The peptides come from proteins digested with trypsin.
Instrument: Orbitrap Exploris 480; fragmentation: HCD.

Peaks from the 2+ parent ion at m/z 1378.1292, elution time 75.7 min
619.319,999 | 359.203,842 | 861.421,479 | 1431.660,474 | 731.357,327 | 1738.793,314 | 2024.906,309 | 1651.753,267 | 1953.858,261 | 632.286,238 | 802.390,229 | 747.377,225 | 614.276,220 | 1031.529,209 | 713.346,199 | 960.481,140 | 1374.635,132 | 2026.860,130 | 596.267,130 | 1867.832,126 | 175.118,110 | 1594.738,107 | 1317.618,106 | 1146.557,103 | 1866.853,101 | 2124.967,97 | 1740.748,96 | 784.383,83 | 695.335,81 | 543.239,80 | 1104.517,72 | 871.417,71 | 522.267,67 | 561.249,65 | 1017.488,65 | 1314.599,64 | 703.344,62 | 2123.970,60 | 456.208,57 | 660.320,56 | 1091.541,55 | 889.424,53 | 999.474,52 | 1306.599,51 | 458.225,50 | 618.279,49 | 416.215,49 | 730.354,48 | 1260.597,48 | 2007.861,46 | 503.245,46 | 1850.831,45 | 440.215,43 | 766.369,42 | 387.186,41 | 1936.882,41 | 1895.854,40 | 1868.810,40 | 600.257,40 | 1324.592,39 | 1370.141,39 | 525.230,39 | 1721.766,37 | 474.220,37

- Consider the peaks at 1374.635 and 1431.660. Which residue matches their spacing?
  Observed 57.025, residue mass 57.021, matched to glycine (G).

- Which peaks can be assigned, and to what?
  175.118  y1+
359.203  y3+
522.267  y4+
619.319  y5+
747.377  y6+
861.421  y7+
960.481  y8+
1031.529  y9+
1146.557  y10+
1260.597  y11+
1317.618  y12+
1374.635  y13+
1431.660  y14+
1594.738  y15+
1651.753  y16+
1738.793  y17+
1866.853  y18+
1953.858  y19+
2024.906  y20+
2123.970  y21+
387.186  b4+
474.220  b5+
561.249  b6+
632.286  b7+
731.357  b8+
802.390  b9+
889.424  b10+
1017.488  b11+
1104.517  b12+
1324.592  b14+
730.354  y6-NH3+
1721.766  y17-NH3+
2007.861  y20-NH3+
456.208  b5-H2O+
543.239  b6-H2O+
614.276  b7-H2O+
713.346  b8-H2O+
784.383  b9-H2O+
871.417  b10-H2O+
999.474  b11-H2O+
1306.599  b14-H2O+
2124.967  y21+ 13C

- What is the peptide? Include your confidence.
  {"ADLSSSAVASQSGYGGGNDAVNQPYPSR": "very high, 99%"}

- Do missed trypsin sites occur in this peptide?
  Missed cleavages: none.

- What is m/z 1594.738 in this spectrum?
  The peak at m/z 1594.738 comes from y15+, that is, the last 15 residues (YGGGNDAVNQPYPSR), charge 1+.

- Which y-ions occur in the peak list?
  y1, y3, y4, y5, y6, y7, y8, y9, y10, y11, y12, y13, y14, y15, y16, y17, y18, y19, y20 and y21.

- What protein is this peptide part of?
  Peptidase (RL2052, Q1MHL9, Rhizobium johnstonii), residues 78 to 105 (other genes whose proteins hold it: 1).